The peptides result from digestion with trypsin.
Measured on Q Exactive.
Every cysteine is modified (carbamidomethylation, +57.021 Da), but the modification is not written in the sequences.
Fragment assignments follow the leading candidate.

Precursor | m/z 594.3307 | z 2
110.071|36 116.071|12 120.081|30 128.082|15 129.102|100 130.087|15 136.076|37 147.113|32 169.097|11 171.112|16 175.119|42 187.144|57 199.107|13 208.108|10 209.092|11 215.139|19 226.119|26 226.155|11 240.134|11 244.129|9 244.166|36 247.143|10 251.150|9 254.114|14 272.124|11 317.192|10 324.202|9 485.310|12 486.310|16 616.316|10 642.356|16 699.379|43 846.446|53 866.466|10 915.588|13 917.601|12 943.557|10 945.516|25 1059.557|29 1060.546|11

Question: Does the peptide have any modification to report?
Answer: No.

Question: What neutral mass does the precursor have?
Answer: (m/z − 1.00728) × 2 = 1186.647 Da.

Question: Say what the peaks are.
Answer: y1 +R 175.119, y3 +AA 317.192, y6 +PVE 642.356, y7 +G 699.379, y8 +F 846.446, y9 +V 945.516, y10 +N 1059.557, b2-NH3 226.119, b3-H2O 324.202, int(EAA-H2O) 254.114, int(EAA) 272.124, imm F 120.081

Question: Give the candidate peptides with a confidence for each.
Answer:
1) KNVFGPVEAAR 0.99

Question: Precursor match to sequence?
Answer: m/z (calc) = 594.3302; error = +0.8 ppm.

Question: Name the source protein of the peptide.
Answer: DUF2423 domain-containing protein (NCU06214, Q7SBA9), residues 19 to 29.

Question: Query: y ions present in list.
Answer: y1, y3, y6, y7, y8, y9 and y10.